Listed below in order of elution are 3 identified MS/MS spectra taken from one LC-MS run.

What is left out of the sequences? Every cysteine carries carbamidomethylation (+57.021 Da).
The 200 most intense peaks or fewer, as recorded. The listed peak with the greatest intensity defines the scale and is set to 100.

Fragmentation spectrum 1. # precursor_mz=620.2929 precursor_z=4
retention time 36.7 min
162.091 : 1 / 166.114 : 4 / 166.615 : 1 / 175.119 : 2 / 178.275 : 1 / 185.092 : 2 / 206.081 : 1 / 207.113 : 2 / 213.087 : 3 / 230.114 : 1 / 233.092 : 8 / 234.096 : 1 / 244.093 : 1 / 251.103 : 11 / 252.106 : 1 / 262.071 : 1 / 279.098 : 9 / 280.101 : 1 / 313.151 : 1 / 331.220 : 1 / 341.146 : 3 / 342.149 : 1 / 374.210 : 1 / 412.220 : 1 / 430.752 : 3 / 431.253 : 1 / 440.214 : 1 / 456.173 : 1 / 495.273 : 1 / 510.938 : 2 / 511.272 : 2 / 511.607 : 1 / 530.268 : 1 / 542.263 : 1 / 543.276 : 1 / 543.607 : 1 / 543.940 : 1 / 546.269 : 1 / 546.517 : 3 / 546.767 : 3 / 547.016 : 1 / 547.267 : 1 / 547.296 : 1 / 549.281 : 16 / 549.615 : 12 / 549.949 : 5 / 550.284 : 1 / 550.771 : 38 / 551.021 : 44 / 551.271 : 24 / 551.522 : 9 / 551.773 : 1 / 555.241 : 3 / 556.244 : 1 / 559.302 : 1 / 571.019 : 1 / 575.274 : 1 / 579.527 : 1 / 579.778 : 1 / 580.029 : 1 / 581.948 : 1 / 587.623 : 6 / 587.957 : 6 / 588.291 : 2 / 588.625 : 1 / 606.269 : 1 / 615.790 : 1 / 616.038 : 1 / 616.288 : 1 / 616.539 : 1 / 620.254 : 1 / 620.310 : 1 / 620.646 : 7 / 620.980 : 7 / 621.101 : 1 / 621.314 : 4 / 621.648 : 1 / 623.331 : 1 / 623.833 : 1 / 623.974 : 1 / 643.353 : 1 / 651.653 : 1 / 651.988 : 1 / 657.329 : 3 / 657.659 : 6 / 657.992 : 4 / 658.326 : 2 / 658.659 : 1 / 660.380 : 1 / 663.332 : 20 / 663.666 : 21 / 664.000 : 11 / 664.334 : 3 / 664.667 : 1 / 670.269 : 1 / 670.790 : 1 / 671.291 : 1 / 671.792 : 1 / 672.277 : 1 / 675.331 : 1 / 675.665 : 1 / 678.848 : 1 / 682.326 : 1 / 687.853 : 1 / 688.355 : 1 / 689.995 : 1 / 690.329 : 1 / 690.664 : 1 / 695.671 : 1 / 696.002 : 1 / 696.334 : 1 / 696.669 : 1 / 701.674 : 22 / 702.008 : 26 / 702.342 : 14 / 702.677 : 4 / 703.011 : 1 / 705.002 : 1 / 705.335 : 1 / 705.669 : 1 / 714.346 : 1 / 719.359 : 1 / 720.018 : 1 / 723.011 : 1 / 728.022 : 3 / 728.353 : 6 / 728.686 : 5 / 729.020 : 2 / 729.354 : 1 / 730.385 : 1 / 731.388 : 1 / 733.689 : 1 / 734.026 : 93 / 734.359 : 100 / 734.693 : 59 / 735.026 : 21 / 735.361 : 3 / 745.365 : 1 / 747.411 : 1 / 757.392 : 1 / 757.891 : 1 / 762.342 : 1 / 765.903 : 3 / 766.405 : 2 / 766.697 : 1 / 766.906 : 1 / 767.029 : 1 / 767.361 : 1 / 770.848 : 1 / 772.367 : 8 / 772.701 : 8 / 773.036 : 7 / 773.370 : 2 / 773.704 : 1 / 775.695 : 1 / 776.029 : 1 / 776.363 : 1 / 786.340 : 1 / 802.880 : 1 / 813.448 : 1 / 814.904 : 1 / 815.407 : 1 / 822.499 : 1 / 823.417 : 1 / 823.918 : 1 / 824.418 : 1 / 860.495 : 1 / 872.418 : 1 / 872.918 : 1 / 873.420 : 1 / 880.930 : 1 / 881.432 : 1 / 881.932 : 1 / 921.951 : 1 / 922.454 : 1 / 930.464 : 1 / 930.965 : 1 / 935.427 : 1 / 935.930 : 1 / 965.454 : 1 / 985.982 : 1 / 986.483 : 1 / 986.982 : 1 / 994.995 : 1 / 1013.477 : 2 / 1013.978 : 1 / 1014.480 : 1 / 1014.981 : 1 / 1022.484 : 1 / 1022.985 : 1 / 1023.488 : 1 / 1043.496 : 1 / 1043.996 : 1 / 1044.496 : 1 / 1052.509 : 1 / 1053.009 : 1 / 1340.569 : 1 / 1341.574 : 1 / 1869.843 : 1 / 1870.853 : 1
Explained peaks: 175.119 y1; 331.220 y2; 166.114 y2(2+); 547.296 y4; 660.380 y5; 747.411 y6; 374.210 y6(2+); 860.495 y7; 430.752 y7(2+); 495.273 y8(2+); 559.302 y9(2+); 623.331 y10(2+); 687.853 y11(2+); 765.903 y12(2+); 510.938 y12(3+); 823.417 y13(2+); 549.281 y13(3+); 880.930 y14(2+); 587.623 y14(3+); 930.464 y15(2+); 663.332 y16(3+); 701.674 y17(3+); 734.026 y18(3+); 550.771 y18(4+); 772.367 y19(3+); 579.527 y19(4+); 279.098 b2; 530.268 y4-17; 643.353 y5-17; 730.385 y6-17; 678.848 y11-18(2+); 757.392 y12-17(2+); 814.904 y13-17(2+); 872.418 y14-17(2+); 921.951 y15-17(2+); 985.982 y16-17(2+); 1043.496 y17-17(2+); 672.277 b11-18(2+); 251.103 a2; 615.790 precursor-18(4+); 616.038 precursor-17(4+); 185.092 DP-28 internal; 213.087 DP internal; 244.093 DQ internal; 341.146 PDQ internal; 440.214 PDQV internal; 456.173 DPDQ internal; 555.241 PDQVD internal; 670.269 PDQVDD internal; 166.615 y2(2+) M+1; 252.106 a2 M+1; 280.101 b2 M+1; 342.149 PDQ internal M+1; 431.253 y7(2+) M+1; 511.272 y12(3+) M+1; 511.607 y12(3+) M+2; 549.615 y13(3+) M+1; 549.949 y13(3+) M+2; 550.284 y13(3+) M+3; 551.021 y18(4+) M+1; 551.271 y18(4+) M+2; 551.522 y18(4+) M+3; 556.244 PDQVD internal M+1; 579.778 y19(4+) M+1; 580.029 y19(4+) M+2; 587.957 y14(3+) M+1; 588.291 y14(3+) M+2; 588.625 y14(3+) M+3; 616.288 precursor-17(4+) M+1; 616.539 precursor-17(4+) M+2; 623.833 y10(2+) M+1; 663.666 y16(3+) M+1; 664.000 y16(3+) M+2; 664.334 y16(3+) M+3; 688.355 y11(2+) M+1; 702.008 y17(3+) M+1; 702.342 y17(3+) M+2; 702.677 y17(3+) M+3; 731.388 y6-17 M+1; 734.359 y18(3+) M+1; 734.693 y18(3+) M+2; 735.026 y18(3+) M+3; 757.891 y12-17(2+) M+1; 766.405 y12(2+) M+1; 766.906 y12(2+) M+2; 772.701 y19(3+) M+1; 773.036 y19(3+) M+2; 773.370 y19(3+) M+3; 815.407 y13-17(2+) M+1; 823.918 y13(2+) M+1; 824.418 y13(2+) M+2; 872.918 y14-17(2+) M+1; 873.420 y14-17(2+) M+2; 881.432 y14(2+) M+1; 881.932 y14(2+) M+2; 922.454 y15-17(2+) M+1; 930.965 y15(2+) M+1; 986.483 y16-17(2+) M+1; 986.982 y16-17(2+) M+2; 1043.996 y17-17(2+) M+1; 1044.496 y17-17(2+) M+2
Interpretation: YDPDQVDDREQQELSLSERR, probability 0.99
Cleavages seen: 18 of 19 | Protein: DNA replication licensing factor MCM2 (MCM2, P29469) | Neutral mass: 2477.142 Da | Residues whose order the peaks leave open: S17-E18

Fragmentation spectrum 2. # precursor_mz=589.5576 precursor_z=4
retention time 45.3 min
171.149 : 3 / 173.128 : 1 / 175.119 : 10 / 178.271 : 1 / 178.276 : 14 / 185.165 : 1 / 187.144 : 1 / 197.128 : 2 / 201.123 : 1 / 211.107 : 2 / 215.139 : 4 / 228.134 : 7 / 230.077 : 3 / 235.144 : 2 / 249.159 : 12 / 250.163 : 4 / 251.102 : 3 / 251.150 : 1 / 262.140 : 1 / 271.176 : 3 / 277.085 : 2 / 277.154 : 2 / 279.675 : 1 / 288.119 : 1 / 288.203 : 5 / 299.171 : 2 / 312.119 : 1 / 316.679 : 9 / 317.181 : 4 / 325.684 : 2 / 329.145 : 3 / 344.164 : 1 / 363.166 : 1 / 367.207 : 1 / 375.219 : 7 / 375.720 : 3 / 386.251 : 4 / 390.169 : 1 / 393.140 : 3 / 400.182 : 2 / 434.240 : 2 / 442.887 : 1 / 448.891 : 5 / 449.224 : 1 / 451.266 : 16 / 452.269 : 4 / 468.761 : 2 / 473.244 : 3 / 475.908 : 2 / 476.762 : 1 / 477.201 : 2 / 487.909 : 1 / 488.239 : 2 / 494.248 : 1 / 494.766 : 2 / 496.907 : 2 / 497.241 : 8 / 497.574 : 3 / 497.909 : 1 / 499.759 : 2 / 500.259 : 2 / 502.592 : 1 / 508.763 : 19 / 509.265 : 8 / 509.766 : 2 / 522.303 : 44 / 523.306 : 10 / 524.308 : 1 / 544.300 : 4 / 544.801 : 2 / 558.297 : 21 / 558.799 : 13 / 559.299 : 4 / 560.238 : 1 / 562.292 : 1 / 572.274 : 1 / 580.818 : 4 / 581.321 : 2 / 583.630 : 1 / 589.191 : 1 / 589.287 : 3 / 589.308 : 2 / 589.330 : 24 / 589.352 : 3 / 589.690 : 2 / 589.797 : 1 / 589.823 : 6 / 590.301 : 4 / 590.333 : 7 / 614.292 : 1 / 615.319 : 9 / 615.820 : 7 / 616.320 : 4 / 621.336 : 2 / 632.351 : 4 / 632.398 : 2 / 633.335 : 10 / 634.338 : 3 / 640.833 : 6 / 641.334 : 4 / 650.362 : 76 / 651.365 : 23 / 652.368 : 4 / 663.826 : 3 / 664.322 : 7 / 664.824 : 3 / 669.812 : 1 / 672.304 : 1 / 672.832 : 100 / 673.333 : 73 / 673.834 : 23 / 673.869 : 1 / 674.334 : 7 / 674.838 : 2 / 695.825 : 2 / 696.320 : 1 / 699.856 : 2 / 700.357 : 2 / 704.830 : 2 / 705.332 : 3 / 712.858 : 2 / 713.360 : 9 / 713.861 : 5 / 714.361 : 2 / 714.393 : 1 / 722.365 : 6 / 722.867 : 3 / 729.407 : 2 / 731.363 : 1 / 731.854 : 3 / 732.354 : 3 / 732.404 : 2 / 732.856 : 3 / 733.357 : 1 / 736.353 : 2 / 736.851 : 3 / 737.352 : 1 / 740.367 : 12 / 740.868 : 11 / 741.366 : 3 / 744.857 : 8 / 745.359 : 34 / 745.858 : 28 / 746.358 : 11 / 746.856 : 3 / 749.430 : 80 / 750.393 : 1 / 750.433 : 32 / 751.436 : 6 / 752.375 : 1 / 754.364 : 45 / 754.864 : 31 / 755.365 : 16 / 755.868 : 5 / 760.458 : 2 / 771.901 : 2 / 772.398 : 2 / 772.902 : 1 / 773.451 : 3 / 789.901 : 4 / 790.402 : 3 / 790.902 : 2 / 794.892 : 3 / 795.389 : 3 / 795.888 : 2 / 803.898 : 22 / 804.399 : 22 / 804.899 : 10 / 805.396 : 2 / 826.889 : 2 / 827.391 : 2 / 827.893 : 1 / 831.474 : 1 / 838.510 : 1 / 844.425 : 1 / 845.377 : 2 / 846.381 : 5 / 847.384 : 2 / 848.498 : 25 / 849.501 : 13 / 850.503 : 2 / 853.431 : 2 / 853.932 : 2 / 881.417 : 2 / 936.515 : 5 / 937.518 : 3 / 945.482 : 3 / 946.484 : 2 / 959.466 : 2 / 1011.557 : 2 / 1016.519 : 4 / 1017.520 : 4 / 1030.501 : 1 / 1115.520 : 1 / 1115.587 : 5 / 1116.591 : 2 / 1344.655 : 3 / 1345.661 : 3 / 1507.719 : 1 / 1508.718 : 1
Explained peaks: 175.119 y1; 288.203 y2; 451.266 y3; 522.303 y4; 650.362 y5; 325.684 y5(2+); 749.430 y6; 375.219 y6(2+); 848.498 y7; 1011.557 y8; 386.251 b3; 729.407 b6; 945.482 b8; 473.244 b8(2+); 1016.519 b9; 508.763 b9(2+); 1115.587 b10; 558.297 b10(2+); 615.319 b11(2+); 1344.655 b12; 672.832 b12(2+); 448.891 b12(3+); 1507.719 b13; 754.364 b13(2+); 803.898 b14(2+); 853.431 b15(2+); 271.176 y2-17; 434.240 y3-17; 633.335 y5-17; 732.404 y6-17; 831.474 y7-17; 499.759 b9-18(2+); 663.826 b12-18(2+); 664.322 b12-17(2+); 745.359 b13-18(2+); 794.892 b14-18(2+); 844.425 b15-18(2+); 197.128 PV internal; 228.134 VQ internal; 230.077 ND internal; 249.159 YI-28 internal; 277.154 YI internal; 288.119 SEA internal; 299.171 VQA internal; 329.145 VND internal; 344.164 PVM[+15.9949] internal; 363.166 QAY internal; 393.140 NDY internal; 400.182 AVND internal; 560.238 PVM[+15.9949]SE internal; 250.163 YI-28 internal M+1; 375.720 y6(2+) M+1; 449.224 b12(3+) M+1; 452.269 y3 M+1; 500.259 b9-18(2+) M+1; 509.265 b9(2+) M+1; 509.766 b9(2+) M+2; 523.306 y4 M+1; 524.308 y4 M+2; 558.799 b10(2+) M+1; 559.299 b10(2+) M+2; 615.820 b11(2+) M+1; 616.320 b11(2+) M+2; 634.338 y5-17 M+1; 651.365 y5 M+1; 652.368 y5 M+2; 664.824 b12-17(2+) M+1; 673.333 b12(2+) M+1; 673.834 b12(2+) M+2; 674.334 b12(2+) M+3; 745.858 b13-18(2+) M+1; 746.358 b13-18(2+) M+2; 746.856 b13-18(2+) M+3; 750.433 y6 M+1; 751.436 y6 M+2; 754.864 b13(2+) M+1; 755.365 b13(2+) M+2; 755.868 b13(2+) M+3; 795.389 b14-18(2+) M+1; 795.888 b14-18(2+) M+2; 804.399 b14(2+) M+1; 804.899 b14(2+) M+2; 805.396 b14(2+) M+3; 849.501 y7 M+1; 850.503 y7 M+2; 853.932 b15(2+) M+1; 946.484 b8 M+1; 1017.520 b9 M+1; 1116.591 b10 M+1; 1345.661 b12 M+1; 1508.718 b13 M+1
Interpretation: TKRPVM[+15.9949]SEAVNDYVVQAYIR, probability 0.99
Cleavages seen: 14 of 19 | Protein: DNA replication licensing factor MCM7 (MCM7, P38132) | Neutral mass: 2354.201 Da | Residues whose order the peaks leave open: T1-R3, P4-M6, S7-E8

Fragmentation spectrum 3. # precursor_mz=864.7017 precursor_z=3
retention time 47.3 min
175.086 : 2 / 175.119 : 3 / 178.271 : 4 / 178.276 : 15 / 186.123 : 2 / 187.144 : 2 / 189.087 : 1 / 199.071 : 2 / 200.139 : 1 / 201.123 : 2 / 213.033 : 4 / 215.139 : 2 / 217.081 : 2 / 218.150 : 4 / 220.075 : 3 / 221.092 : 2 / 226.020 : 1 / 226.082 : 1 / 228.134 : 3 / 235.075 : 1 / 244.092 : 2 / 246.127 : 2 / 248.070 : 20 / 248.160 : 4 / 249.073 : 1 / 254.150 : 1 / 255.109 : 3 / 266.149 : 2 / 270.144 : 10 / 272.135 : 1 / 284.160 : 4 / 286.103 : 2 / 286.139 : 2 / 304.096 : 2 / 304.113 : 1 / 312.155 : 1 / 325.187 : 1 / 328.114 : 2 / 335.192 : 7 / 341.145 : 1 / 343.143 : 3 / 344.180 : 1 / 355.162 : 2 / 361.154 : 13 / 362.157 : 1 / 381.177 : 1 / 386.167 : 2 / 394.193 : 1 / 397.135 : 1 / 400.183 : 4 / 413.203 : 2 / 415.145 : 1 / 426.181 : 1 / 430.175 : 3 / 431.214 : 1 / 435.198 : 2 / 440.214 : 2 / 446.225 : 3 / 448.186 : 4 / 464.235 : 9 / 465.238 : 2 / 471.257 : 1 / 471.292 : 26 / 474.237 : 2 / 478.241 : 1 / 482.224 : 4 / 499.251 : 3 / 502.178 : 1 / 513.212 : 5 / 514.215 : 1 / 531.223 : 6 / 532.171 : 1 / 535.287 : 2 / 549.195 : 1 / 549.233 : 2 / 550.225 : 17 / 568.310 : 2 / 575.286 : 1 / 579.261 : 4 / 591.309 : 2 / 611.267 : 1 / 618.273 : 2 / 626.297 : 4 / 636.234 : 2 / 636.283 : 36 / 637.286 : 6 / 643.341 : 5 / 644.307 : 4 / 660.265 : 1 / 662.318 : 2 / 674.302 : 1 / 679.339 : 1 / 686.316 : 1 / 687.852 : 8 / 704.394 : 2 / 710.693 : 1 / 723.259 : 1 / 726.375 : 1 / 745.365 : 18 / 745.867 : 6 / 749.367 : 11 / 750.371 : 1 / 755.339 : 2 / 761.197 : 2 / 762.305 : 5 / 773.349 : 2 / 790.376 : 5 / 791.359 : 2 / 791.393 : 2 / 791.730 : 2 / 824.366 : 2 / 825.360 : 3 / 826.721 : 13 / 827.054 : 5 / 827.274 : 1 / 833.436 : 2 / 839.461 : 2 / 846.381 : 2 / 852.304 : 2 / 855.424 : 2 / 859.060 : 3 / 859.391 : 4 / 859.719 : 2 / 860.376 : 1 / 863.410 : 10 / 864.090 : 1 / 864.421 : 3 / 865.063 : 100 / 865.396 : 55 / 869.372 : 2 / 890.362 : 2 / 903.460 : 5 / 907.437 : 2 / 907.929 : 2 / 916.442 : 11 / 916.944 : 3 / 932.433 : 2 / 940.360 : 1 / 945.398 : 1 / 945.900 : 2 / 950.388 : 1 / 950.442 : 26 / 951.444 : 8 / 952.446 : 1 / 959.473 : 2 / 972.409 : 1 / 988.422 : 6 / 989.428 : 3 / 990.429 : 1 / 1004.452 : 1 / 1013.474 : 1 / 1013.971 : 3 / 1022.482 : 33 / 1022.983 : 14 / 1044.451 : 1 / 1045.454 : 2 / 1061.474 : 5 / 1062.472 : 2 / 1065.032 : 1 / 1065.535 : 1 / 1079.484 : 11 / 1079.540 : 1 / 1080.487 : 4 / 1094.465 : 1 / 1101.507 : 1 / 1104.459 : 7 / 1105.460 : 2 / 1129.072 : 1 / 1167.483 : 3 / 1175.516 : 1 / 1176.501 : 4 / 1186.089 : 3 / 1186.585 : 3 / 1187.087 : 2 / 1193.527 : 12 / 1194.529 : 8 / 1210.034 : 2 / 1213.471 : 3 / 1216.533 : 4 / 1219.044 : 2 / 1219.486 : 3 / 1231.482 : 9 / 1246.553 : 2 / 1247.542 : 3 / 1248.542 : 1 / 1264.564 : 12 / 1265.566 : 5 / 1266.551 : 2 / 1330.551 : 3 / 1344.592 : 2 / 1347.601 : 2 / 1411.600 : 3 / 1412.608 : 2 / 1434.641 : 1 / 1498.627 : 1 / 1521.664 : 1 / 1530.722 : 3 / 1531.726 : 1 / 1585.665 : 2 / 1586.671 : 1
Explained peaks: 248.160 y2; 335.192 y3; 464.235 y4; 579.261 y5; 636.283 y6; 749.367 y7; 950.442 y9; 1079.484 y10; 1193.527 y11; 1264.564 y12; 1411.600 y13; 1498.627 y14; 1585.665 y15; 248.070 b2; 361.154 b3; 448.186 b4; 549.233 b5; 662.318 b6; 791.359 b7; 1094.465 b10; 446.225 y4-18; 618.273 y6-18; 846.381 y8-17; 932.433 y9-18; 1061.474 y10-18; 1175.516 y11-18; 1176.501 y11-17; 1246.553 y12-18; 1247.542 y12-17; 1347.601 y13-64; 1434.641 y14-64; 1521.664 y15-64; 343.143 b3-18; 430.175 b4-18; 531.223 b5-18; 644.307 b6-18; 773.349 b7-18; 860.376 b8-18; 220.075 a2; 286.103 SES-18 internal; 286.139 IGD internal; 304.113 SES internal; 344.180 TIE internal; 400.183 NIGD internal; 431.214 STIE internal; 249.073 b2 M+1; 362.157 b3 M+1; 465.238 y4 M+1; 637.286 y6 M+1; 750.371 y7 M+1; 951.444 y9 M+1; 952.446 y9 M+2; 1062.472 y10-18 M+1; 1080.487 y10 M+1; 1194.529 y11 M+1; 1248.542 y12-17 M+1; 1265.566 y12 M+1; 1412.608 y13 M+1; 1586.671 y15 M+1
Interpretation: SCLSTIESESSM[+15.9949]ANESNIGDESTK, probability 0.99
Cleavages seen: 19 of 23 | Protein: Minichromosome maintenance protein 5 (MCM5, P29496) | Neutral mass: 2591.083 Da | Residues whose order the peaks leave open: S1-C2, S8-E9, S16-N17, T23-K24

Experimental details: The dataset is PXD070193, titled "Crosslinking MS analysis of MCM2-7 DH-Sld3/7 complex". The sample under study is from Saccharomyces cerevisiae. Crosslinking mass spectrometry was used to check the 3D organisation of the phosphorylated MCM2-7 double hexamer bound to Sld3-Sld7, especially the flexible Sld3/7 regions, in support of cryo-EM models. A single BS3-crosslinked preparation was digested and fractionated by size exclusion chromatography, and each fraction was analysed by LC-MS/MS, with some fractions injected twice. Sample details: run type: fraction series; material: purified MCM2-7 double hexamer-Sld3/Sld7 protein complex; treatment: BS3 crosslinking; dose: 5 mM BS3; extract: tryptic peptides, size exclusion enriched crosslinked peptides; fraction: SEC fraction 10. Proteins were subjected to digestion with trypsin. Note that the instrument was Orbitrap Fusion Lumos.